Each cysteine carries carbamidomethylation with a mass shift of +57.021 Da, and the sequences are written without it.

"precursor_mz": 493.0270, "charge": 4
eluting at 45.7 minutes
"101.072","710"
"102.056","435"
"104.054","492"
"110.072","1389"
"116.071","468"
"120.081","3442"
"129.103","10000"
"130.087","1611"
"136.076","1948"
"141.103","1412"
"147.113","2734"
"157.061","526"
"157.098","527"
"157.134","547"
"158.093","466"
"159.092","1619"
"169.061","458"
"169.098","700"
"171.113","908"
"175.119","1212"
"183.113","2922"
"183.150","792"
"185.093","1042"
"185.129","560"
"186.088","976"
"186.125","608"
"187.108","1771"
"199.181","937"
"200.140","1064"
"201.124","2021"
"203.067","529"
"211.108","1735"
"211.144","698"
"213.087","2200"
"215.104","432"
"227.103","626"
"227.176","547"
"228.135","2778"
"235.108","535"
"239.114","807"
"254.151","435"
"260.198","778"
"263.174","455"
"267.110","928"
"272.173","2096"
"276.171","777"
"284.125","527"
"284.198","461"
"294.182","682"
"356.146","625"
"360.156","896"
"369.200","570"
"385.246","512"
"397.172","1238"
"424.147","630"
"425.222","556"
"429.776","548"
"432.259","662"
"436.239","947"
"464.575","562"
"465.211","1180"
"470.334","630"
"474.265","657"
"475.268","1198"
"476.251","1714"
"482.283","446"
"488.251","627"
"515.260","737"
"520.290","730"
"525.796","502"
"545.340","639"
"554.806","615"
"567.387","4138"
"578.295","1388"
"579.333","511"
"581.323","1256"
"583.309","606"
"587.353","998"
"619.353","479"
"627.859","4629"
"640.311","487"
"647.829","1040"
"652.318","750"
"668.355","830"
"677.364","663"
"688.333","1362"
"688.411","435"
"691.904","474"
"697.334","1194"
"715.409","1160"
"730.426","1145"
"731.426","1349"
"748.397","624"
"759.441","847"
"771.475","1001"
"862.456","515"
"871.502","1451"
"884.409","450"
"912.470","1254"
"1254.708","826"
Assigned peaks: 147.113 y1 +K, 260.198 y2 +I, 470.334 y4 +PL, 567.387 y5 +P, 284.198 y5^2, 429.776 y7^2 +YK, 579.333 y10^2 +PSD, 1254.708 y11 +P, 627.859 y11^2, 691.904 y12^2 +K, 581.323 y15^3 +PDF, 228.135 b2 +LN, 129.103 y1-H2O, 130.087 y1-NH3, 211.108 b2-NH3, 200.140 a2, 360.156 internal PDF, 397.172 internal PPSD, 488.251 internal PDFK, 688.333 internal PPSDYK, 120.081 imm F, 136.076 imm Y
Plausible peptides:
#1 LNPDFKPPSDYKPPLIK | confident, 99%
Modifications: none
Calculated monoisotopic mass: 1968.0720 Da
Share of listed intensity explained: 39%
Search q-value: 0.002
Order taken from the database: L1-N2, P3-F5, P8-D10, Y11-K12, P14-L15

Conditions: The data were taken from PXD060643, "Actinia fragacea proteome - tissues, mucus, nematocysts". Source organism: Actinia fragacea. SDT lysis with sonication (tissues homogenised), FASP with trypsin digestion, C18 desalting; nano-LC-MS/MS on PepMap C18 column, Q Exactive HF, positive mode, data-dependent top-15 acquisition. Proteins were digested with trypsin. Fragment spectra were generated by HCD and measured on Q Exactive HF.